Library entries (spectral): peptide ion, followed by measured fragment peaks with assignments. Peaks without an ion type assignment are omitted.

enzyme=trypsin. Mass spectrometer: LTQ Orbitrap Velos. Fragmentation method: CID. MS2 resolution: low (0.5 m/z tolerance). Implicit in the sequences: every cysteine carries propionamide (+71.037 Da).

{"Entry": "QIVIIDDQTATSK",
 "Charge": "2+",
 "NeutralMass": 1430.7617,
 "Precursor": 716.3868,
 "mz": [324.16, 335.24, 341.17, 436.30, 437.25, 454.24, 546.35, 550.34, 567.40, 595.77, 635.33, 664.37, 665.52, 707.50, 750.44, 751.43, 865.37, 866.38, 960.47, 978.46, 979.45, 1091.55, 1092.52, 1190.63, 1191.62],
 "ab": [3, 2, 4, 2, 8, 4, 4, 5, 2, 2, 4, 3, 1, 100, 7, 1, 31, 7, 2, 35, 10, 15, 5, 14, 6],
 "assignment": ["b3-NH3", "y3", "b3", "b4-H2O", "b4-NH3", "b4", "y10++", "b5-NH3", "b5", "y11++", "y6", "b6-H2O", "b6-H2O isotope", "p-H2O++", "y7", "y7 isotope", "y8", "y8 isotope", "y9-H2O", "y9", "y9 isotope", "y10", "y10 isotope", "y11", "y11 isotope"]}
Confidence: near certain, 99%

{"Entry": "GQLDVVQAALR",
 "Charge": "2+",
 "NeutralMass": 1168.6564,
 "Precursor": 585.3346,
 "mz": [186.04, 288.17, 299.15, 359.29, 414.26, 430.28, 492.87, 495.29, 513.31, 558.42, 559.60, 576.22, 612.36, 657.50, 658.48, 740.38, 756.55, 811.53, 871.57, 872.55, 882.50, 883.58, 984.67, 995.63],
 "ab": [11, 25, 15, 19, 9, 35, 22, 14, 58, 62, 10, 34, 24, 100, 8, 22, 29, 18, 90, 7, 30, 16, 63, 17],
 "assignment": ["b2", "y2", "b3", "y3", "b4", "y4", "y9++", "b5-H2O", "b5", "y5", "y5 isotope", "p-H2O++", "b6", "y6", "y6 isotope", "b7", "y7", "b8", "y8", "y8 isotope", "b9", "b9 isotope", "y9", "b10"]}
Confidence: near certain, 99%

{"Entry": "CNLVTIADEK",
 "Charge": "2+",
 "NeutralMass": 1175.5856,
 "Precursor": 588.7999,
 "mz": [258.02, 272.02, 276.07, 289.02, 373.18, 384.17, 391.17, 402.17, 403.12, 462.15, 473.24, 484.20, 501.17, 502.20, 575.30, 576.33, 580.08, 676.33, 677.35, 697.30, 715.33, 768.37, 775.37, 776.39, 884.41, 888.48, 889.51, 901.40, 1002.53, 1013.49],
 "ab": [4, 4, 13, 19, 3, 9, 10, 43, 6, 27, 7, 6, 25, 5, 16, 4, 64, 100, 16, 10, 5, 5, 72, 18, 4, 46, 10, 10, 3, 4],
 "assignment": ["y2-H2O", "b2-NH3", "y2", "b2", "y3-H2O", "b3-H2O", "y3", "b3", "b3 isotope", "y4", "a4", "b4-NH3", "b4", "b4 isotope", "y5", "y5 isotope", "p-H2O++", "y6", "y6 isotope", "b6-H2O", "b6", "b7-H2O", "y7", "y7 isotope", "b8-NH3", "y8", "y8 isotope", "b8", "y9", "b9-NH3"]}
Confidence: near certain, 99%

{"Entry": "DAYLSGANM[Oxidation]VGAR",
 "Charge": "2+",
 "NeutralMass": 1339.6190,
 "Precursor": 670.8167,
 "mz": [303.13, 350.03, 402.25, 435.27, 463.18, 496.32, 549.35, 550.27, 577.83, 589.25, 607.37, 661.94, 663.36, 734.45, 791.41, 792.40, 860.44, 878.43, 879.37, 939.38, 940.42, 991.52, 992.50, 1020.44, 1021.48, 1038.42, 1039.47, 1166.48],
 "ab": [16, 28, 12, 3, 22, 15, 9, 24, 34, 4, 4, 42, 22, 15, 65, 14, 4, 100, 21, 12, 3, 22, 5, 6, 7, 24, 7, 6],
 "assignment": ["y3", "b3", "y4", "a4", "b4", "y10++", "y5", "b5", "y11++", "b6-H2O", "b6", "p-H2O++", "y6", "y7", "y8", "b8", "y9-H2O", "y9", "y9 isotope", "b9", "b9 isotope", "y10", "y10 isotope", "b10-H2O", "b10-NH3", "b10", "b10 isotope", "b12"]}
Confidence: near certain, 99%

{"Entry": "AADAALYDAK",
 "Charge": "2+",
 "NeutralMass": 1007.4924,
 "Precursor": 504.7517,
 "mz": [258.07, 301.15, 329.02, 333.15, 372.19, 382.18, 400.13, 495.54, 513.26, 609.33, 676.36, 677.34, 680.35, 681.32, 751.44, 791.35, 862.52, 866.41, 867.41],
 "ab": [16, 6, 16, 10, 6, 4, 29, 100, 11, 59, 11, 4, 55, 5, 18, 6, 6, 60, 4],
 "assignment": ["b3", "a4", "b4", "y3", "a5", "b5-H2O", "b5", "p-H2O++", "b6", "y5", "b7", "b7 isotope", "y6", "y6 isotope", "y7", "b8", "b9", "y8", "y8 isotope"]}
Confidence: near certain, 99%